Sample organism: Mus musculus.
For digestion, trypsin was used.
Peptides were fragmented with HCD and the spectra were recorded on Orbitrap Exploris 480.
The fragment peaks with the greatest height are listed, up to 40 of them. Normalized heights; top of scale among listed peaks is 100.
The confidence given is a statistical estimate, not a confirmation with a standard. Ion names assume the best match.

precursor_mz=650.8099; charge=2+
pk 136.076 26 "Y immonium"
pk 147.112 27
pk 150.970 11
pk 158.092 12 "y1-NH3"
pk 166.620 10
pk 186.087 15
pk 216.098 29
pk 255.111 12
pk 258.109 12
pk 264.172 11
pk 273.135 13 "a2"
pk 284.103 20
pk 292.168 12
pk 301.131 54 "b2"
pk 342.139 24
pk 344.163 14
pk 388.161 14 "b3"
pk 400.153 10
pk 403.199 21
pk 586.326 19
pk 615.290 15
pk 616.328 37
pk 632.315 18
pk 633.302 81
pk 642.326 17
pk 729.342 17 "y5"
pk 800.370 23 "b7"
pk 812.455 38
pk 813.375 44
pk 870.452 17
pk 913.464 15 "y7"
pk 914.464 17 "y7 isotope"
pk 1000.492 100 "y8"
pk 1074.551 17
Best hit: YHSLAPMYYR
Chance of being right: 90%
Precursor error: -1.4 ppm; Bond coverage: 4 of 9; Order not shown by the fragments: Y1-H2, L4-A5, P6-M7, Y8-R10